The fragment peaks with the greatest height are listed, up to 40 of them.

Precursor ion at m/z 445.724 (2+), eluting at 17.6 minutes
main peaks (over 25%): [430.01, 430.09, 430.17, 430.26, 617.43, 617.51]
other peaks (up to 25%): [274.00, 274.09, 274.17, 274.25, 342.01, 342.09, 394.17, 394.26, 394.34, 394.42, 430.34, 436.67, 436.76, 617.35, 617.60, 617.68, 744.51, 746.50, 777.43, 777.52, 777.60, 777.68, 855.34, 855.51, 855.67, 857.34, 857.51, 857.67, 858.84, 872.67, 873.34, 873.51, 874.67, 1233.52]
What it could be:
1. IC[+57.0215]EQVNK: 45%
Measured neutral mass: 889.433 Da
Peak identities: 617.51: y5, 777.52: y6, 274.17: b2, 744.51: b6, 436.76: precursor-H2O²⁺

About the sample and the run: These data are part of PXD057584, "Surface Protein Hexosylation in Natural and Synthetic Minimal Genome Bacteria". The study's record names Mycoplasmoides genitalium G37 and Mycoplasma mycoides subsp. capri str. GM12. The sample: strain: JCVI-Syn3A; material: membrane-enriched cell fraction; genotype: synthetic minimal genome; medium: SP4 medium with 3 mg/mL maltose; time: stationary phase; extract: trypsin/Lys-C digest, C18 cleanup. The protease used was trypsin. Acquisition instrument: LTQ Orbitrap Velos Pro. MS2 resolution: low (0.5 m/z tolerance).